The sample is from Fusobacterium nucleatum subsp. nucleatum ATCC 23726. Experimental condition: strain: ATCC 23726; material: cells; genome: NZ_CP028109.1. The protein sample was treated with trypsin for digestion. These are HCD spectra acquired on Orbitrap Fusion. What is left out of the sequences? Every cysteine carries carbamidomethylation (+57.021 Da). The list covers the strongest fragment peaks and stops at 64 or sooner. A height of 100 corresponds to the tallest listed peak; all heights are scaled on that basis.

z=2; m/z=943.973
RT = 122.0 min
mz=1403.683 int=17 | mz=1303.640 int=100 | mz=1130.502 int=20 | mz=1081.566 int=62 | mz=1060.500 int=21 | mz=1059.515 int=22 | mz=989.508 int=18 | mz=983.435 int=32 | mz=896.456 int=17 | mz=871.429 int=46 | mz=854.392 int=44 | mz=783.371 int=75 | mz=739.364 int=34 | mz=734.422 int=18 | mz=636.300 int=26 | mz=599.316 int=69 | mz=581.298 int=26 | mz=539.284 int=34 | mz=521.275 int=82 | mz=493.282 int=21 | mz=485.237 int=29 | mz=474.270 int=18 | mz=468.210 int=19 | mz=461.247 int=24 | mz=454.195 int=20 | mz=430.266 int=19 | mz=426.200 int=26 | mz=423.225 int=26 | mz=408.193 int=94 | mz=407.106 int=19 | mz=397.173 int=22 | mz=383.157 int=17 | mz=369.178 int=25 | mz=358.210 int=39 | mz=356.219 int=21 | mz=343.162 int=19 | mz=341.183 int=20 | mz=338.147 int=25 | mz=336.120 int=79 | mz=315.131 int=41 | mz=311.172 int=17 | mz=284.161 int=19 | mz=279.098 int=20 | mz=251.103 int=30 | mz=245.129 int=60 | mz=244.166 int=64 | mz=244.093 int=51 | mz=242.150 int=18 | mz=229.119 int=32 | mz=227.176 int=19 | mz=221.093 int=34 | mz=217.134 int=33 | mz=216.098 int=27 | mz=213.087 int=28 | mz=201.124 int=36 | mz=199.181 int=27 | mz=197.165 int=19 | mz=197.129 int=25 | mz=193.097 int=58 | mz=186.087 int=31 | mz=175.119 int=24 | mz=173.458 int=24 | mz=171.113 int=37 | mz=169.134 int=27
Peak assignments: 244.166 y2 | 358.210 y3 | 521.275 y4 | 636.300 y5 | 783.371 y6 | 896.456 y7 | 1059.515 y8 | 1303.640 y10 | 171.113 b2 | 242.150 b3 | 485.237 b5 | 341.183 y3-NH3 | 468.210 b5-NH3 | 315.131 int(ANE) | 343.162 int(NEV) | 408.193 int(PFY)
Call: GLANEVPFYIFDYNPK - 99%
Calculated mass: 1885.9251 Da
Share of listed intensity explained: 33%
Backbone bonds with an ion: 11 of 15
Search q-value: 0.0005
Species: Fusobacterium nucleatum